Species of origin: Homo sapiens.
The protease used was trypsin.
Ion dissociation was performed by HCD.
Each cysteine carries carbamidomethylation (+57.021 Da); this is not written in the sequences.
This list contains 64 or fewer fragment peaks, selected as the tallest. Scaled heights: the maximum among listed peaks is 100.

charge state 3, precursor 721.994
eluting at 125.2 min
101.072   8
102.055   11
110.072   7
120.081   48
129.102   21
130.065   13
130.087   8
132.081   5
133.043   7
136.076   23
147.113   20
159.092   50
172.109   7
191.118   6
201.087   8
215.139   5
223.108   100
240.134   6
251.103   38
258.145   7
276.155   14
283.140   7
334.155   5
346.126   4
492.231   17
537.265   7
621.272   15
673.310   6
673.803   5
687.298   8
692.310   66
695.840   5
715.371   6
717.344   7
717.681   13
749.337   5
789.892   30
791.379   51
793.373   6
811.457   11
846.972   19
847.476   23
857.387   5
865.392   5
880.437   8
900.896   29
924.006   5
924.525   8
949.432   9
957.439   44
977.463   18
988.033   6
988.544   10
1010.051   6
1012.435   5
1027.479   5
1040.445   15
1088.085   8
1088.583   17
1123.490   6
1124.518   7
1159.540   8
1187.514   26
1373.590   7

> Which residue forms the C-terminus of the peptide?
Lysine (K)

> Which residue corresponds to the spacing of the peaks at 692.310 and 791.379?
The observed gap, 99.069, agrees with the residue mass of valine (V), 99.068.

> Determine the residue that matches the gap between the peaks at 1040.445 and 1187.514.
The residue matching the gap of 147.069 is phenylalanine (F), residue mass 147.068.

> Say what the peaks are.
mz,ion
147.113,y1
276.155,y2
492.231,y4
621.272,y5
692.310,y6
791.379,y7
977.463,y8
1124.518,y9
857.387,y14++
900.896,y15++
957.439,y16++
251.103,b2
1040.445,b9
1187.514,b10
1373.590,b11
687.298,b11++
129.102,y1-H2O
130.087,y1-NH3
258.145,y2-H2O
223.108,a2
201.087,AE internal
334.155,FW internal
346.126,ESE internal
102.055,immonium E
120.081,immonium F
133.043,immonium C(cam)
136.076,immonium Y
159.092,immonium W

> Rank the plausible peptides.
1) SYLSERGSCFWVAESEEK (0.99)

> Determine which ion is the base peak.
The peak at m/z 223.108 is a2: the first 2 residues (SY), charge 1+, minus CO.

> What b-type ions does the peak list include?
b2, b9, b10 and b11.